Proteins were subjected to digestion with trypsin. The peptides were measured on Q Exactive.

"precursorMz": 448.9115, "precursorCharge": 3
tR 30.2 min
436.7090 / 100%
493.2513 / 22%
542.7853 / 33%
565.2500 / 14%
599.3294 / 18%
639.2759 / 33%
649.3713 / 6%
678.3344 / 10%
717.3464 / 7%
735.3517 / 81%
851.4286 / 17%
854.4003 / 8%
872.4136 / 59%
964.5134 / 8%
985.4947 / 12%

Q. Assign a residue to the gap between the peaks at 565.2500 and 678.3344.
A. Difference 113.0844, in line with leucine or isoleucine (L/I) (residue mass 113.0841).

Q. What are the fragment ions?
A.
y5 565.2500
y6 678.3344
y7 735.3517
y8 872.4136
y8^2 436.7090
y9 985.4947
y9^2 493.2513
y10^2 542.7853
y11^2 599.3294
y7-H2O 717.3464
y8-H2O 854.4003

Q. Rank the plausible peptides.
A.
#1 FIVIHGIESDSK [0.99]

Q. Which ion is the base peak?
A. m/z 436.7090 is y8^2: the last 8 residues (HGIESDSK), charge 2+.

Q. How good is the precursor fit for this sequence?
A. The theoretical value, m/z 448.9101, yields a relative error of +3.1 ppm.

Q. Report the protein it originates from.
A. Photosynthetic NDH subunit of subcomplex B 1, chloroplastic (PNSB1, Q9S9N6), residues 305 to 316 (shared; other genes: 2).